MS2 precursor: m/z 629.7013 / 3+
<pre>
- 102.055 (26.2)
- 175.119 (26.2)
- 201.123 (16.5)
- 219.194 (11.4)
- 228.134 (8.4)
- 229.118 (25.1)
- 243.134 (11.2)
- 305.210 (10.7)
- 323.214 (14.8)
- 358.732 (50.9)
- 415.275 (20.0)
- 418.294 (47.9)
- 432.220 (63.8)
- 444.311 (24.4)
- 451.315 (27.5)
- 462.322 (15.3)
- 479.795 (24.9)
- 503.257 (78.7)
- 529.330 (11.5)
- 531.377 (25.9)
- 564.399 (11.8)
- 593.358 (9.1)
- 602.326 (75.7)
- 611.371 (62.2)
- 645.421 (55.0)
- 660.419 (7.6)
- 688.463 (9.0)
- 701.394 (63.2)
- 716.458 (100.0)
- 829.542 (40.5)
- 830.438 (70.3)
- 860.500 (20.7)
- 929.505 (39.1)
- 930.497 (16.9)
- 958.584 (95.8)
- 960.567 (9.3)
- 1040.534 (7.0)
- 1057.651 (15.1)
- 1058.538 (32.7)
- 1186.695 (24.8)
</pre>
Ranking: {"(+304.21)-ILNALEVEVVAGAER": 0.99}
Elemental formula: C76[13C]7H143N22[15N]O26
Calculated monoisotopic mass: 1886.0780 Da
Mass error: +2.2 ppm
Intensity explained: 74%
Stretches of unproven order: G12-E14
Fragment matches: 102.06 -> imm(E), 175.12 -> y1, 201.12 -> EV-CO internal, 228.13 -> LN internal, 229.12 -> EV internal, 243.13 -> LE internal, 305.21 -> whole tag, 418.29 -> b1, 432.22 -> y4, 503.26 -> y5, 531.38 -> b2, 602.33 -> y6, 645.42 -> b3, 688.46 -> a4, 701.39 -> y7, 716.46 -> b4, 829.54 -> b5, 830.44 -> y8, 929.51 -> y9, 958.58 -> b6, 1040.53 -> y10-H2O, 1057.65 -> b7, 1058.54 -> y10, 1186.70 -> b8

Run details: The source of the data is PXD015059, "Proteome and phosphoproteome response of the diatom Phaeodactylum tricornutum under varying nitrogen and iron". Biological source: Phaeodactylum tricornutum. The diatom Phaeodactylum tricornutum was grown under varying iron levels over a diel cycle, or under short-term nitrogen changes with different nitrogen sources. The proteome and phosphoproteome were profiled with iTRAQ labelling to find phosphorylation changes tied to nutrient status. The sample: material: cells. Digest: trypsin. These spectra were measured on LTQ Orbitrap Velos.